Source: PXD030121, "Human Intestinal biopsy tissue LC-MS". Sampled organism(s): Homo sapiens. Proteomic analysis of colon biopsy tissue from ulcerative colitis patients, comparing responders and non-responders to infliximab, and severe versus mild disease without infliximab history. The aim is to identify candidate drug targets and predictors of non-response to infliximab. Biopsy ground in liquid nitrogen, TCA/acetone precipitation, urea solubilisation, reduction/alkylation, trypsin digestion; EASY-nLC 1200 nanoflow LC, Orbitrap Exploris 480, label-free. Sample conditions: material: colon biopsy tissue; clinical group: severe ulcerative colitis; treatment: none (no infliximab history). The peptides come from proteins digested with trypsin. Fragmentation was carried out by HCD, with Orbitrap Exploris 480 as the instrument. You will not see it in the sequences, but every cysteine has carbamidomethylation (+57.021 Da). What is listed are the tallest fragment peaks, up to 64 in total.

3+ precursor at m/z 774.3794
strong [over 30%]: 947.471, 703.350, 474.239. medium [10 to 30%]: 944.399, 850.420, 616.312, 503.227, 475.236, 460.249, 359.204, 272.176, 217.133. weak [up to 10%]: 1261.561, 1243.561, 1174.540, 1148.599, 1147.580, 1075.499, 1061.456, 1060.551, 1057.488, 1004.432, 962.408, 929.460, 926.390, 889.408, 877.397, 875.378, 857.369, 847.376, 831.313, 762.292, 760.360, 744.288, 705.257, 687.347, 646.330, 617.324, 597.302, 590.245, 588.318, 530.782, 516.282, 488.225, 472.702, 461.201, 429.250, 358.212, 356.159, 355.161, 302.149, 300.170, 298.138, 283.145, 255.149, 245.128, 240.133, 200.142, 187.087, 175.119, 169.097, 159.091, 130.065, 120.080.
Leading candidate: WLPAEYEDGLSLPFGWTPSR
Confidence: 99%
PTMs: none
Monoisotopic mass: 2320.1164 Da
Precursor error: -0.0 ppm
Organism: Homo sapiens
Precursor neutral mass: 2320.116 Da
Assignments:
immonium F: 120.080
immonium W: 159.091
int(PA): 169.097
y1: 175.119
int(PF-CO): 217.133
int(PF): 245.128
a2: 272.176
int(PAE): 298.138
b2: 300.170
int(PFG): 302.149
int(LPF): 358.212
y3: 359.204
y4: 460.249
int(PAEY): 461.201
y8^2: 474.239
int(PFGW): 488.225
y9^2: 530.782
int(PAEYE): 590.245
b5: 597.302
y5: 646.330
y6: 703.350
b6: 760.360
y7: 850.420
b7: 889.408
y8-H2O: 929.460
y8: 947.471
b8: 1004.432
y9: 1060.551
b9: 1061.456
y10: 1147.580
b10: 1174.540
b11-H2O: 1243.561
b11: 1261.561